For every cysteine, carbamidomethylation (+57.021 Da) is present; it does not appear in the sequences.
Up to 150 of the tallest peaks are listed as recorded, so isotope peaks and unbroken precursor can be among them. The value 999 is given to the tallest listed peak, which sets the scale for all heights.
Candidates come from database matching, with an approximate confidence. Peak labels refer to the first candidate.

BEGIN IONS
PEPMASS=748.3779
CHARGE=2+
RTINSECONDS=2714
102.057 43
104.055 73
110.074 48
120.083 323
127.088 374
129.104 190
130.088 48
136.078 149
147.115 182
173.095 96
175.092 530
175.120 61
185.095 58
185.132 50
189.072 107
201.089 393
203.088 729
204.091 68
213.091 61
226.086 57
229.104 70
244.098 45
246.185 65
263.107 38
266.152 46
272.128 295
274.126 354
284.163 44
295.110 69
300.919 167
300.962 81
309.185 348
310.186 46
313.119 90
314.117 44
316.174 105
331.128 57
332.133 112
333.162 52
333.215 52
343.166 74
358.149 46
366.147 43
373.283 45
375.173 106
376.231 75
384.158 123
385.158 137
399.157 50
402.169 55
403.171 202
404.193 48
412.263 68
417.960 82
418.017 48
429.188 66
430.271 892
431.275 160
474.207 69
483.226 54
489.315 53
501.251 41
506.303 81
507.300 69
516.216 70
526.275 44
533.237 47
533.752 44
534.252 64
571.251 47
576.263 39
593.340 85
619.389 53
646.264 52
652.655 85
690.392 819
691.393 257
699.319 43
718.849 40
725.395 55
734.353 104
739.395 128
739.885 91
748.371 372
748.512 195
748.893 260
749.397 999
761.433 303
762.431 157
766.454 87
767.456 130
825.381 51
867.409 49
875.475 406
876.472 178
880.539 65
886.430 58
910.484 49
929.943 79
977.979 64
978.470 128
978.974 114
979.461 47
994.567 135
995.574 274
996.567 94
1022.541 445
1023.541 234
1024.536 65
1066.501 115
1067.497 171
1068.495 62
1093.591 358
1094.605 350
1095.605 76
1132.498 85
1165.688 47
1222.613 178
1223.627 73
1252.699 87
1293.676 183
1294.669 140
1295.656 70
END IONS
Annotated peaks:
| m/z | ion |
|---|---|
| 147.115 | y1 |
| 246.185 | y2 |
| 333.215 | y3 |
| 430.271 | y4 |
| 593.340 | y5 |
| 690.392 | y6 |
| 761.433 | y7 |
| 875.475 | y8 |
| 1022.541 | y9 |
| 1093.591 | y10 |
| 1293.676 | y12 |
| 203.088 | b2 |
| 274.126 | b3 |
| 403.171 | b4 |
| 474.207 | b5 |
| 129.104 | y1-18 |
| 130.088 | y1-17 |
| 412.263 | y4-18 |
| 385.158 | b4-18 |
| 175.092 | a2 |
| 375.173 | a4 |
| 173.095 | int(AE-28) |
| 185.095 | int(PS) |
| 201.089 | int(AE) |
| 266.152 | int(PSV-18) |
| 272.128 | int(AEA) |
| 284.163 | int(PSV) |
| 332.133 | int(MAE) |
| 333.162 | int(AFN) |
| 102.057 | imm(E) |
| 104.055 | imm(M) |
| 120.083 | imm(F) |
| 136.078 | imm(Y) |
| 204.091 | b2 13C |
| 431.275 | y4 13C |
| 691.393 | y6 13C |
| 762.431 | y7 13C |
| 876.472 | y8 13C |
| 1023.541 | y9 13C |
| 1024.536 | y9 13C2 |
| 1294.669 | y12 13C |
Interpretation: AMAEAFNAPYPSVK
Probability correct: 99%
Competing matches: none in contention
Modified residues: none; Molecular formula: C68H102N16O20S; Monoisotopic mass: 1494.7177 Da; Error: +15.7 ppm; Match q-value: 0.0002; Residues whose order the peaks leave open: A1-M2
Likely co-fragmented peptide: ENSAVDLFISSGKK [z=2] - b2 244.098, b3 331.128, b4 402.169, y5 506.303, y6 619.389, y7 766.454, y9 994.567

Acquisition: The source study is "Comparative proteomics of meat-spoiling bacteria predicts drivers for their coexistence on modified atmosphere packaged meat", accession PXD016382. Sample details: material: bacterial cells; medium: meat simulation medium; time: exponential growth phase. The protease used was trypsin. The instrument was Q Exactive HF-X, and the fragmentation method was HCD.